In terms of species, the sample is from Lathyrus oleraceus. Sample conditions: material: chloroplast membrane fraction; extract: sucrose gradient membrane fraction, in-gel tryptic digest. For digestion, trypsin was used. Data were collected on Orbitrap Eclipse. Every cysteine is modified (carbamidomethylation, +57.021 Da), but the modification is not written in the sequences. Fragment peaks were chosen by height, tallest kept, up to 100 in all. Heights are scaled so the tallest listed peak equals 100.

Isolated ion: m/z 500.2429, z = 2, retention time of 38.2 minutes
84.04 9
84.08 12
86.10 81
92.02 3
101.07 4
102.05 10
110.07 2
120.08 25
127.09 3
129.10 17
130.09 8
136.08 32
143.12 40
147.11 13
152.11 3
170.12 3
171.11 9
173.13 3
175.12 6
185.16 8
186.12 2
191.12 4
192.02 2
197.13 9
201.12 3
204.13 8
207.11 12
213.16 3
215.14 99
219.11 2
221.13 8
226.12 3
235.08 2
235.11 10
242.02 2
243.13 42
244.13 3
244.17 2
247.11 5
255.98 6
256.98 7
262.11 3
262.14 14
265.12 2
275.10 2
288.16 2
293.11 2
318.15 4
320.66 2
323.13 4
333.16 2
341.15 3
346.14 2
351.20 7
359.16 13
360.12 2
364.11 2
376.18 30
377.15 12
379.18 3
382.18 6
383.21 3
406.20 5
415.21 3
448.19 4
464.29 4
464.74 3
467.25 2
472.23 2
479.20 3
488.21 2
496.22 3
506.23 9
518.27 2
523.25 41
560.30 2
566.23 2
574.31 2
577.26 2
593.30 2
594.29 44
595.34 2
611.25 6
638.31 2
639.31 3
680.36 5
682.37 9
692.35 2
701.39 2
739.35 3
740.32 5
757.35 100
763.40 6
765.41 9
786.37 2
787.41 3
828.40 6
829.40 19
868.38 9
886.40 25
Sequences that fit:
1. LEYAFNDK (0.99)
Molecular formula: C46H66N10O15; Mass error: +0.3 ppm; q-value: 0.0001; Species: Pisum sativum; Measured neutral mass: 998.471 Da; Order not shown by the fragments: none
Peak annotations: y6 = 757.35, a2 = 215.14, immonium L/I = 86.10, y5 = 594.29, b2 = 243.13, y4 = 523.25, immonium Y = 136.08, y3 = 376.18, y7 = 886.40, immonium F = 120.08, y1-H2O = 129.10, y2 = 262.14, y3-NH3 = 359.16, y1 = 147.11, immonium K-NH3 = 84.08, int YA-CO = 207.11, int FND = 377.15, int YA = 235.11, immonium E = 102.05, immonium E-H2O = 84.04, y7-H2O = 868.38, y4-NH3 = 506.23, y1-NH3 = 130.09, int YAF = 382.18, b3 = 406.20, y6-NH3 = 740.32, int AFND = 448.19, int AF-CO = 191.12, y6-H2O = 739.35, y2-H2O = 244.13, int YAFN = 496.22, y6(2+) = 379.18, int EY-H2O = 275.10, y5-NH3 = 577.26, int AF = 219.11, int EY-CO = 265.12, int EY = 293.11